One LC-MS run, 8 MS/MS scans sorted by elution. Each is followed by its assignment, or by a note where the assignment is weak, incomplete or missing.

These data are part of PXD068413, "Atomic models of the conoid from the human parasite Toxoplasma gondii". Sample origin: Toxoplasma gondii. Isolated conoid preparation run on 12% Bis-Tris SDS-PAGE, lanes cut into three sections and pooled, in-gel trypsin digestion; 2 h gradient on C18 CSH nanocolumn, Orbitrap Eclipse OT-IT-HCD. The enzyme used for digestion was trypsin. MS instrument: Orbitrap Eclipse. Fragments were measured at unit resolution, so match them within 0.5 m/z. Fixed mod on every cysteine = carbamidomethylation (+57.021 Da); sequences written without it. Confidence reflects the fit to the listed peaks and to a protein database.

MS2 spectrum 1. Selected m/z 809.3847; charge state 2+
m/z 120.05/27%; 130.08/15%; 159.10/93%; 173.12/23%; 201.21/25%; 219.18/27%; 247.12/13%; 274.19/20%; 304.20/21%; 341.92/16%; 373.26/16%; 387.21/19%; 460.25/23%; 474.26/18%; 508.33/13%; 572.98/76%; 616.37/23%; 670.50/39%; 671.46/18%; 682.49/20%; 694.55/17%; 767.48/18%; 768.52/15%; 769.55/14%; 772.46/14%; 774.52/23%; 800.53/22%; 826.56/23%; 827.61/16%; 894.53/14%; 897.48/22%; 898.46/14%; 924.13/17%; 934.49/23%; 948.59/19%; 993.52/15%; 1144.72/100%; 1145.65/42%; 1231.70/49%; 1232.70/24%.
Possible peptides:
- SLWSPLCNAESPEK | 99%
Annotated peaks:
m/z 120.05/27% "?"; 130.08/15% "y1-NH3"; 159.10/93% "immonium W"; 173.12/23% "a2"; 201.21/25% "b2"; 219.18/27% "?"; 247.12/13% "?"; 274.19/20% "?"; 304.20/21% "?"; 341.92/16% "?"; 373.26/16% "y3"; 387.21/19% "b3"; 460.25/23% "y4"; 474.26/18% "b4"; 508.33/13% "?"; 572.98/76% "y10^2+"; 616.37/23% "y11^2+"; 670.50/39% "?"; 671.46/18% "?"; 682.49/20% "?"; 694.55/17% "?"; 767.48/18% "?"; 768.52/15% "?"; 769.55/14% "?"; 772.46/14% "?"; 774.52/23% "y7"; 800.53/22% "parent-H2O^2+"; 826.56/23% "b7-H2O"; 827.61/16% "?"; 894.53/14% "?"; 897.48/22% "?"; 898.46/14% "?"; 924.13/17% "?"; 934.49/23% "y8"; 948.59/19% "?"; 993.52/15% "?"; 1144.72/100% "y10"; 1145.65/42% "y10 isotope"; 1231.70/49% "y11"; 1232.70/24% "y11 isotope".

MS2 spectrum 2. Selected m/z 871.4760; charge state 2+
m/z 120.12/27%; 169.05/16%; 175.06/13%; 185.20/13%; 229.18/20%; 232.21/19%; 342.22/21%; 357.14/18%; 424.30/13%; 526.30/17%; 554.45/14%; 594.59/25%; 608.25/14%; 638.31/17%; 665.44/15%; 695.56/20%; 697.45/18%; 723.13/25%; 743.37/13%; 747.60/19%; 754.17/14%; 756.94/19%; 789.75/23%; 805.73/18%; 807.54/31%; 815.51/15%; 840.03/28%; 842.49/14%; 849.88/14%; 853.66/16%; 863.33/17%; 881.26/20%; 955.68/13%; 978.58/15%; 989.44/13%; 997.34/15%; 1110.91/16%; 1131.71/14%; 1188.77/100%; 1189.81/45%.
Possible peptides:
- IVNGGLPLASLSETAGSR | 60%
- anything else | 40%
Annotated peaks:
m/z 120.12/27% "?"; 169.05/16% "?"; 175.06/13% "y1"; 185.20/13% "a2"; 229.18/20% "?"; 232.21/19% "?"; 342.22/21% "?"; 357.14/18% "?"; 424.30/13% "b5-NH3"; 526.30/17% "a6"; 554.45/14% "b6"; 594.59/25% "?"; 608.25/14% "?"; 638.31/17% "?"; 665.44/15% "?"; 695.56/20% "?"; 697.45/18% "?"; 723.13/25% "?"; 743.37/13% "?"; 747.60/19% "b8-NH3"; 754.17/14% "?"; 756.94/19% "?"; 789.75/23% "?"; 805.73/18% "?"; 807.54/31% "a9"; 815.51/15% "?"; 840.03/28% "?"; 842.49/14% "?"; 849.88/14% "?"; 853.66/16% "?"; 863.33/17% "?"; 881.26/20% "?"; 955.68/13% "?"; 978.58/15% "y10"; 989.44/13% "?"; 997.34/15% "?"; 1110.91/16% "?"; 1131.71/14% "?"; 1188.77/100% "y12"; 1189.81/45% "y12 isotope".

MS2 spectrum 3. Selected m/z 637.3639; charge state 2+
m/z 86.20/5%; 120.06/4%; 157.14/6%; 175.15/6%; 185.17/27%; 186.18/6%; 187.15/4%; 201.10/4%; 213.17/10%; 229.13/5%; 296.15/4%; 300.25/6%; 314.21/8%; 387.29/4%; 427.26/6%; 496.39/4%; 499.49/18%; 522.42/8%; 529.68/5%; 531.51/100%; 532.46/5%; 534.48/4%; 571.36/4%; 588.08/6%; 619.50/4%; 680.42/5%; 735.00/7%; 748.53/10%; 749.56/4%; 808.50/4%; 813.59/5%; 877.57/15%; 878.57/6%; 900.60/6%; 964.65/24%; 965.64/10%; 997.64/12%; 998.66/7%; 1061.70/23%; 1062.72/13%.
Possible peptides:
- VLPSEITM[Oxidation]LVR | 99%
Annotated peaks:
m/z 86.20/5% "immonium L/I"; 120.06/4% "?"; 157.14/6% "y1-H2O"; 175.15/6% "y1"; 185.17/27% "a2"; 186.18/6% "?"; 187.15/4% "?"; 201.10/4% "?"; 213.17/10% "b2"; 229.13/5% "?"; 296.15/4% "?"; 300.25/6% "?"; 314.21/8% "?"; 387.29/4% "y3"; 427.26/6% "?"; 496.39/4% "?"; 499.49/18% "?"; 522.42/8% "y9-H2O^2+"; 529.68/5% "?"; 531.51/100% "y9^2+"; 532.46/5% "?"; 534.48/4% "y4"; 571.36/4% "?"; 588.08/6% "y10^2+"; 619.50/4% "?"; 680.42/5% "?"; 735.00/7% "?"; 748.53/10% "y6"; 749.56/4% "y6 isotope"; 808.50/4% "?"; 813.59/5% "?"; 877.57/15% "y7"; 878.57/6% "y7 isotope"; 900.60/6% "?"; 964.65/24% "y8"; 965.64/10% "y8 isotope"; 997.64/12% "?"; 998.66/7% "?"; 1061.70/23% "y9"; 1062.72/13% "y9 isotope".

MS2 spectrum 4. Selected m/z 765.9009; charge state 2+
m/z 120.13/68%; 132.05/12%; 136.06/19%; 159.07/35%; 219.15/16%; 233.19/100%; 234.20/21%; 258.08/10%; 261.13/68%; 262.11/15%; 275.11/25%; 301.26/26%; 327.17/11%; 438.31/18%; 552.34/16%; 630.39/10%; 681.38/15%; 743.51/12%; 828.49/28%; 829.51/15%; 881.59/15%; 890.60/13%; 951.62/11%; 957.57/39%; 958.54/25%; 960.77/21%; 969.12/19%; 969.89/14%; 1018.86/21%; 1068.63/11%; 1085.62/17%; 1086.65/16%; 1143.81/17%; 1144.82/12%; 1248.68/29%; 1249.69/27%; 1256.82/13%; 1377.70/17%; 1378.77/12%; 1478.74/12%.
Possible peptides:
- NCLGETLLNGLQAK | 90%
Annotated peaks:
m/z 120.13/68% "?"; 132.05/12% "?"; 136.06/19% "?"; 159.07/35% "?"; 219.15/16% "?"; 233.19/100% "?"; 234.20/21% "?"; 258.08/10% "b2-NH3"; 261.13/68% "?"; 262.11/15% "?"; 275.11/25% "b2"; 301.26/26% "?"; 327.17/11% "?"; 438.31/18% "?"; 552.34/16% "?"; 630.39/10% "y6"; 681.38/15% "?"; 743.51/12% "y7"; 828.49/28% "?"; 829.51/15% "?"; 881.59/15% "?"; 890.60/13% "?"; 951.62/11% "?"; 957.57/39% "y9"; 958.54/25% "y9 isotope"; 960.77/21% "?"; 969.12/19% "?"; 969.89/14% "?"; 1018.86/21% "?"; 1068.63/11% "y10-H2O"; 1085.62/17% "?"; 1086.65/16% "?"; 1143.81/17% "y11"; 1144.82/12% "y11 isotope"; 1248.68/29% "?"; 1249.69/27% "?"; 1256.82/13% "y12"; 1377.70/17% "?"; 1378.77/12% "?"; 1478.74/12% "?".

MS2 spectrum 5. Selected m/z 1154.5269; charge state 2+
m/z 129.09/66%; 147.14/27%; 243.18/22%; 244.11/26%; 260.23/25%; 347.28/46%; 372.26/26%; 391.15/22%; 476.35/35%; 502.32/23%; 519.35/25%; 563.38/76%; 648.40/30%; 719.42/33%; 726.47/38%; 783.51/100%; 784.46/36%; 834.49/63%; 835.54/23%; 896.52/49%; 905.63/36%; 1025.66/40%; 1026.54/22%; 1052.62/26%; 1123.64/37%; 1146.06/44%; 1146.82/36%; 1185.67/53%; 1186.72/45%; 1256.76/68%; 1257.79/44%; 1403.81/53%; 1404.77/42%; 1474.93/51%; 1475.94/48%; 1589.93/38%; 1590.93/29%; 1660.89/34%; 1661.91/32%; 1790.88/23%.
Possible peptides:
- KNEFEADAFACELGYSESLK | 99%
Annotated peaks:
m/z 129.09/66% "?"; 147.14/27% "y1"; 243.18/22% "b2"; 244.11/26% "?"; 260.23/25% "y2"; 347.28/46% "y3"; 372.26/26% "b3"; 391.15/22% "?"; 476.35/35% "y4"; 502.32/23% "b4-NH3"; 519.35/25% "b4"; 563.38/76% "y5"; 648.40/30% "b5"; 719.42/33% "b6"; 726.47/38% "y6"; 783.51/100% "y7"; 784.46/36% "y7 isotope"; 834.49/63% "b7"; 835.54/23% "b7 isotope"; 896.52/49% "y8"; 905.63/36% "b8"; 1025.66/40% "y9"; 1026.54/22% "y9 isotope"; 1052.62/26% "b9"; 1123.64/37% "b10"; 1146.06/44% "?"; 1146.82/36% "?"; 1185.67/53% "y10"; 1186.72/45% "y10 isotope"; 1256.76/68% "y11"; 1257.79/44% "y11 isotope"; 1403.81/53% "y12"; 1404.77/42% "y12 isotope"; 1474.93/51% "y13"; 1475.94/48% "y13 isotope"; 1589.93/38% "y14"; 1590.93/29% "y14 isotope"; 1660.89/34% "y15"; 1661.91/32% "y15 isotope"; 1790.88/23% "?".

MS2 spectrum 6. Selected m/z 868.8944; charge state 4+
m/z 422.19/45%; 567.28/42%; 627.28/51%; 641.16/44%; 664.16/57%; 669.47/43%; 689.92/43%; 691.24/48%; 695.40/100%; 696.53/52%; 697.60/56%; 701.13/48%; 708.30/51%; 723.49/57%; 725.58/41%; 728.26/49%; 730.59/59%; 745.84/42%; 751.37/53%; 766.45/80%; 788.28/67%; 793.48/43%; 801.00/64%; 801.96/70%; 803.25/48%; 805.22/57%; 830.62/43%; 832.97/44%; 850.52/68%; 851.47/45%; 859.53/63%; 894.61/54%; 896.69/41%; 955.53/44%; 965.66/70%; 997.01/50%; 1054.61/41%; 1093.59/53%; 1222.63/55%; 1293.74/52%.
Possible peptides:
- NAM[Oxidation]AYYGPAVVNADGEVDIAAAAEQAQACLSCR | 90%
Annotated peaks:
m/z 422.19/45% "y3"; 567.28/42% "b5"; 627.28/51% "?"; 641.16/44% "?"; 664.16/57% "?"; 669.47/43% "?"; 689.92/43% "?"; 691.24/48% "?"; 695.40/100% "y5"; 696.53/52% "y5 isotope"; 697.60/56% "?"; 701.13/48% "?"; 708.30/51% "?"; 723.49/57% "?"; 725.58/41% "?"; 728.26/49% "?"; 730.59/59% "?"; 745.84/42% "?"; 751.37/53% "?"; 766.45/80% "y6"; 788.28/67% "?"; 793.48/43% "?"; 801.00/64% "?"; 801.96/70% "?"; 803.25/48% "?"; 805.22/57% "?"; 830.62/43% "?"; 832.97/44% "?"; 850.52/68% "?"; 851.47/45% "?"; 859.53/63% "?"; 894.61/54% "y7"; 896.69/41% "?"; 955.53/44% "b9"; 965.66/70% "y8"; 997.01/50% "?"; 1054.61/41% "b10"; 1093.59/53% "y9"; 1222.63/55% "y10"; 1293.74/52% "y11".

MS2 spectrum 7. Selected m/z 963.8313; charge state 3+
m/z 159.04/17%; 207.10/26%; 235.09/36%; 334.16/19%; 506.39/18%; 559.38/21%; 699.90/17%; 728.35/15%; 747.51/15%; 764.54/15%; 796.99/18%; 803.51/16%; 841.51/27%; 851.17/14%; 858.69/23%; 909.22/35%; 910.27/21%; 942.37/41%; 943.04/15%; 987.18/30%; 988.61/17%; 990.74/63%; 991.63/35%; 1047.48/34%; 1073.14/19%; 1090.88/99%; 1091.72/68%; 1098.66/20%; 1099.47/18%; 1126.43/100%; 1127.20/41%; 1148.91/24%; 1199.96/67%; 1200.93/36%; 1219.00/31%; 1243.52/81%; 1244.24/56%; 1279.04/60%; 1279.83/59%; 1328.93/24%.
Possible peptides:
- SFVASFASLYTSTIRPSPAFVSPETAR | 90%
Annotated peaks:
m/z 159.04/17% "?"; 207.10/26% "a2"; 235.09/36% "b2"; 334.16/19% "b3"; 506.39/18% "?"; 559.38/21% "?"; 699.90/17% "?"; 728.35/15% "?"; 747.51/15% "?"; 764.54/15% "y14^2+"; 796.99/18% "?"; 803.51/16% "?"; 841.51/27% "?"; 851.17/14% "?"; 858.69/23% "y16^2+"; 909.22/35% "y17^2+"; 910.27/21% "?"; 942.37/41% "?"; 943.04/15% "?"; 987.18/30% "?"; 988.61/17% "?"; 990.74/63% "y18^2+"; 991.63/35% "?"; 1047.48/34% "y19^2+"; 1073.14/19% "?"; 1090.88/99% "y20^2+"; 1091.72/68% "?"; 1098.66/20% "?"; 1099.47/18% "?"; 1126.43/100% "y21^2+"; 1127.20/41% "?"; 1148.91/24% "?"; 1199.96/67% "y22^2+"; 1200.93/36% "?"; 1219.00/31% "?"; 1243.52/81% "y23^2+ or b12-H2O"; 1244.24/56% "?"; 1279.04/60% "y24^2+"; 1279.83/59% "?"; 1328.93/24% "?".

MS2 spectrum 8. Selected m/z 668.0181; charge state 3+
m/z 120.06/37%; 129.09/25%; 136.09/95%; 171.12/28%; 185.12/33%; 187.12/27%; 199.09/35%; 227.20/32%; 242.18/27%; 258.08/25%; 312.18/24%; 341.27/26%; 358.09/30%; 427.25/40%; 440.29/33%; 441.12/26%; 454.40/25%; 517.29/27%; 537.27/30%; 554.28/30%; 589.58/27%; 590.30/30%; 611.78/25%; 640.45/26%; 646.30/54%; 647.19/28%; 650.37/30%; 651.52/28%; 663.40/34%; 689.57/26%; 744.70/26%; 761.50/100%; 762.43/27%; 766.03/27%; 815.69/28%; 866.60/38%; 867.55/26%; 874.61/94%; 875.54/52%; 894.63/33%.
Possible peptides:
- VVLQPDVDYVIDELEQK | 99%
Annotated peaks:
m/z 120.06/37% "?"; 129.09/25% "y1-H2O"; 136.09/95% "immonium Y"; 171.12/28% "a2"; 185.12/33% "?"; 187.12/27% "?"; 199.09/35% "b2"; 227.20/32% "?"; 242.18/27% "?"; 258.08/25% "y2-NH3"; 312.18/24% "b3"; 341.27/26% "?"; 358.09/30% "?"; 427.25/40% "?"; 440.29/33% "b4"; 441.12/26% "?"; 454.40/25% "?"; 517.29/27% "y4"; 537.27/30% "b5"; 554.28/30% "?"; 589.58/27% "?"; 590.30/30% "?"; 611.78/25% "?"; 640.45/26% "?"; 646.30/54% "y5"; 647.19/28% "y5 isotope"; 650.37/30% "?"; 651.52/28% "?"; 663.40/34% "?"; 689.57/26% "?"; 744.70/26% "?"; 761.50/100% "y6"; 762.43/27% "y6 isotope"; 766.03/27% "?"; 815.69/28% "?"; 866.60/38% "b8"; 867.55/26% "b8 isotope"; 874.61/94% "y7"; 875.54/52% "y7 isotope"; 894.63/33% "?".